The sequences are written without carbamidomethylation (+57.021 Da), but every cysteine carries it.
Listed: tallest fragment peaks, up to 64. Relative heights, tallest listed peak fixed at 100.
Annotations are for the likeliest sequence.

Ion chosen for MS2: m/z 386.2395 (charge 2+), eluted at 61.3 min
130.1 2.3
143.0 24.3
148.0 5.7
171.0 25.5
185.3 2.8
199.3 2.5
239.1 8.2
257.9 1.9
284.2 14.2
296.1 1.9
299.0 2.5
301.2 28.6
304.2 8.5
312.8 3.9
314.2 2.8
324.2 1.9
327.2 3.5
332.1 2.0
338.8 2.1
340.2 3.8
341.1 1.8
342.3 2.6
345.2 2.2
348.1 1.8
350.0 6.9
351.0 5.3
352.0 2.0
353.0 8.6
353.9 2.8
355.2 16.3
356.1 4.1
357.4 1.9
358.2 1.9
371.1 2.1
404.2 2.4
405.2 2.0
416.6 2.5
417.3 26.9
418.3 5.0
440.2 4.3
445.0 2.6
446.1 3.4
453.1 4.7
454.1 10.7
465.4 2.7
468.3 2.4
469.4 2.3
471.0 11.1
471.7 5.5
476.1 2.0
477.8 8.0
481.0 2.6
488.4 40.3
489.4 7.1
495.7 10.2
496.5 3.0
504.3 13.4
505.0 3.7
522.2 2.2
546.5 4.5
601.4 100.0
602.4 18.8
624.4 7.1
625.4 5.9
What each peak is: 148.0 is y1 | 304.2 is y2 | 417.3 is y3 | 488.4 is y4 | 601.4 is y5 | 301.2 is y5^2 | 171.0 is b2 | 284.2 is b3 | 355.2 is b4 | 468.3 is b5 | 624.4 is b6 | 130.1 is y1-H2O | 143.0 is a2 | 356.1 is b4+i | 418.3 is y3+i | 489.4 is y4+i | 602.4 is y5+i
Peptide: GLLALRE [fairly confident, 90%]
Modifications: none
Chemical formula: C34H62N10O10
Calculated mass: 770.4650 Da
Explained intensity: 64%
Stretches of unproven order: G1-L2

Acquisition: Organism of origin: Schizosaccharomyces pombe OY26. Conditions of this sample: strain: oy26; material: whole cell lysate; extract: in-gel digest with GluC. Protein digestion was performed with Glu-C. Fragmentation: CID; instrument: LTQ Orbitrap Elite. Fragment tolerance: 0.5 m/z.